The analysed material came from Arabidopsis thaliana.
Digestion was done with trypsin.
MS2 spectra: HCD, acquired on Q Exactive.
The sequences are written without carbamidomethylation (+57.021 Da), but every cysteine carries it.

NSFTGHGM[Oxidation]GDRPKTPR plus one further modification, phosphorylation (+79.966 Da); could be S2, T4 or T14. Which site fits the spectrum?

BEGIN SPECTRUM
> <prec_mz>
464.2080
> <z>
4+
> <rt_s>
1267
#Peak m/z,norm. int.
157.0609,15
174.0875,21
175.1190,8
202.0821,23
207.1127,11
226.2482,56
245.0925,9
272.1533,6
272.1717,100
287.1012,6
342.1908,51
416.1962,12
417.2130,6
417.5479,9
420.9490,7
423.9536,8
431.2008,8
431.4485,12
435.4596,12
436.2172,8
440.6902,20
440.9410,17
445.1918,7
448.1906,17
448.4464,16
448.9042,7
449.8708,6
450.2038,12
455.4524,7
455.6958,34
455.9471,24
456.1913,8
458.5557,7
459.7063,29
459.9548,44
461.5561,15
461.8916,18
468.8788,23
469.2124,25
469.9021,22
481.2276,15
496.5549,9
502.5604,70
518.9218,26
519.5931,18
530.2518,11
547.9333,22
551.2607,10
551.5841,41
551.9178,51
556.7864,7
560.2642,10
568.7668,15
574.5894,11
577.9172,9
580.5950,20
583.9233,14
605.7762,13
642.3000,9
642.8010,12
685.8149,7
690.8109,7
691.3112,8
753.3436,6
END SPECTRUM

Agreement with b_4 at 450.2038, y_12+++ at 468.8788 and y_10++ at 605.7762 is found for T14 but not for T4. y_12+++ at 468.8788, y_13+++ at 502.5604 and y_14+++ at 551.5841: consistent with T14, not with S2. The modification is placed on T14, which gives NSFTGHGM[Oxidation]GDRPKT[Phospho]PR.

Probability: 0.98
Fragment ions:
272.1717 y_2
502.5604 y_13+++
551.9178 y_14+++ M+1
459.9548 precursor-NH3++++
551.5841 y_14+++
459.7063 precursor-H2O++++
469.2124 y_12+++ M+1
468.8788 y_12+++
202.0821 b_2
174.0875 a_2
580.5950 y_15+++
605.7762 y_10++
450.2038 b_4
175.1190 y_1
556.7864 y_10-H3PO4++
753.3436 y_13++
449.8708 y_11+++